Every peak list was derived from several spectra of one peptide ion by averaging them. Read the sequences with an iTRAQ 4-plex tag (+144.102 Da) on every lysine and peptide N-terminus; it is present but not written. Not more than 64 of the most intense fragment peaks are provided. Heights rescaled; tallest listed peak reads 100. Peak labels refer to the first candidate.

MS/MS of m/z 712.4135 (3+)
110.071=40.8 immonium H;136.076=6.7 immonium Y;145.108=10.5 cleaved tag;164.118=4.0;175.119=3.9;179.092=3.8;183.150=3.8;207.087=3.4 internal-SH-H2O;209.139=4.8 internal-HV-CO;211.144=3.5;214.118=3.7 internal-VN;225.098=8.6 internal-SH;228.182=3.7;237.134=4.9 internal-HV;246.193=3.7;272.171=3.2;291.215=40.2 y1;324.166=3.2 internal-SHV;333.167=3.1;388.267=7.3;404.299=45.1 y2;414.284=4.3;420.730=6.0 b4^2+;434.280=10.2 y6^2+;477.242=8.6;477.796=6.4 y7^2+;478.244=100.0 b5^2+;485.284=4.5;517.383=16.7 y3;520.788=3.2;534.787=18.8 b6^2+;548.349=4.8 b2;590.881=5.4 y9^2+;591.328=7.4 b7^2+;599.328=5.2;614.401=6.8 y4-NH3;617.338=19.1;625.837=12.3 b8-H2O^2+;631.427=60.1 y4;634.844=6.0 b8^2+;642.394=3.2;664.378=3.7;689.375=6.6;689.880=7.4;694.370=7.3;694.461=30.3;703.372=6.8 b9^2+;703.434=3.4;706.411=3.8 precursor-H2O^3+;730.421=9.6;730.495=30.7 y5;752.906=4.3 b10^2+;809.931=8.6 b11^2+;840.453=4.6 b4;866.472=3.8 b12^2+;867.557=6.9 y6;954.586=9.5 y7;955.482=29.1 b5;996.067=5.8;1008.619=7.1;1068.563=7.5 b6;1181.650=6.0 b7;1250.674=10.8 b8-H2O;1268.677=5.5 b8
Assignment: KMYEDILSHVNILK
Confidence: secure
Runners-up: none found
Modified residues: only the fixed ones
Calculated mass: 2134.2186 Da

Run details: Sample species: Plasmodium falciparum. The fragmentation method was HCD.